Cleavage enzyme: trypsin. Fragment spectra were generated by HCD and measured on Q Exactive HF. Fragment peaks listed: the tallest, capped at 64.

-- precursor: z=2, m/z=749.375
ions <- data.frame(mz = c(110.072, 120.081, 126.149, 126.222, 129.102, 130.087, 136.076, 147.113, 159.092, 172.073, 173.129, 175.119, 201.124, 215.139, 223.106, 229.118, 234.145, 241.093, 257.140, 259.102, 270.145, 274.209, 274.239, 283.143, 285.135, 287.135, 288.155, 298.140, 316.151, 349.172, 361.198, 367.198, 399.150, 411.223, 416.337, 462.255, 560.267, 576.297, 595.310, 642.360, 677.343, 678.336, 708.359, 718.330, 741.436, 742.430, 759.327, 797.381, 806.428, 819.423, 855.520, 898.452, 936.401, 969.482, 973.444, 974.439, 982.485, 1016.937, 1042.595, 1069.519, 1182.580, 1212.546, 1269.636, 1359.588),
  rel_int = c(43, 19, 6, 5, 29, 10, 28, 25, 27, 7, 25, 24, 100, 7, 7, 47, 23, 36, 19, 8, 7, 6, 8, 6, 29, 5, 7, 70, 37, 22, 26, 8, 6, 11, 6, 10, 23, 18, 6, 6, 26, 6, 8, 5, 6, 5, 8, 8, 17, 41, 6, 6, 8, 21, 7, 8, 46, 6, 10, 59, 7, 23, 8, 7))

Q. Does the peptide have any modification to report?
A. No, there is none to report.

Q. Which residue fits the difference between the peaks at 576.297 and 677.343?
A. Gap 101.046: threonine (T), residue mass 101.048.

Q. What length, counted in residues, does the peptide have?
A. The peptide has 14 residues.

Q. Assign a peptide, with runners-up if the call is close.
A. DLSLSYAATNIDSK (high, 99%)

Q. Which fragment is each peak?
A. 147.113 = y1; 234.145 = y2; 349.172 = y3; 462.255 = y4; 576.297 = y5; 677.343 = y6; 819.423 = y8; 982.485 = y9; 1069.519 = y10; 1269.636 = y12; 229.118 = b2; 316.151 = b3; 129.102 = y1-H2O; 130.087 = y1-NH3; 298.140 = b3-H2O; 411.223 = b4-H2O; 201.124 = a2; 288.155 = a3; 287.135 = int ATN; 136.076 = Y immonium

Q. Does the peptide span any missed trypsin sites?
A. Zero missed sites.

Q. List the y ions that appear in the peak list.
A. y1, y2, y3, y4, y5, y6, y8, y9, y10 and y12.